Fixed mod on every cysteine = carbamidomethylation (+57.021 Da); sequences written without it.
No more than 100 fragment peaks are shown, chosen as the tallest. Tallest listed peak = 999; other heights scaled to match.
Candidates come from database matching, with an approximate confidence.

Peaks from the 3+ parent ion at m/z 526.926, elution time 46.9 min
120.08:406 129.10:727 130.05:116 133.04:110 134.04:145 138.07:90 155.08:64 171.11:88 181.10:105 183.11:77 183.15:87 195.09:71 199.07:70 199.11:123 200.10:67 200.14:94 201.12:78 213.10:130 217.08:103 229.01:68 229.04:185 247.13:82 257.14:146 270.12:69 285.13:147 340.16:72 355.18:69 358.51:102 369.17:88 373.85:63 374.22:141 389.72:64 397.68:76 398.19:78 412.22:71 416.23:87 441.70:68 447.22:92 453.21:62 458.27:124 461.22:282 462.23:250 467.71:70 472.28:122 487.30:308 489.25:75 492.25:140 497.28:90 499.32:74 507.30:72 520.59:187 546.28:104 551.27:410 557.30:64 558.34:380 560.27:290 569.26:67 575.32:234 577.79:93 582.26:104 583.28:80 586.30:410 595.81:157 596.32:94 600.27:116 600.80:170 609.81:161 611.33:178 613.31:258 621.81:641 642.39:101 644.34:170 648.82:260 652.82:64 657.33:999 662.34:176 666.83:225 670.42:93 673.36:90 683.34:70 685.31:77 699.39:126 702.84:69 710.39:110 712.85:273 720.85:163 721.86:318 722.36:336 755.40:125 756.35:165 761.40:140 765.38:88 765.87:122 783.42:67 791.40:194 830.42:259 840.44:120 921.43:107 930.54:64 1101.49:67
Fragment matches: imm F at 120.08; imm C(cam) at 133.04; y1 at 134.04; y2 at 247.13; b7(2+) at 461.22; b9-H2O(2+) at 551.27; b9(2+) at 560.27; b5-H2O at 596.32; b10-H2O(2+) at 600.80; b10(2+) at 609.81; b11(2+) at 666.83; b6 at 761.40; b7 at 921.43
Peptide: KRNQSFCPTVNLD - 0.99
Explained intensity: 17%
Bond coverage: 6 of 12
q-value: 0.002
Taxon: Homo sapiens

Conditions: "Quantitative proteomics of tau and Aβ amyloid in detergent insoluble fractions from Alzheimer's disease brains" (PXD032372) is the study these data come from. This one is from Homo sapiens. The sample: material: frontal cortex; clinical group: Alzheimer's disease. Protein cleavage by Lys-N. Instrument: Orbitrap Eclipse (fragmentation by HCD).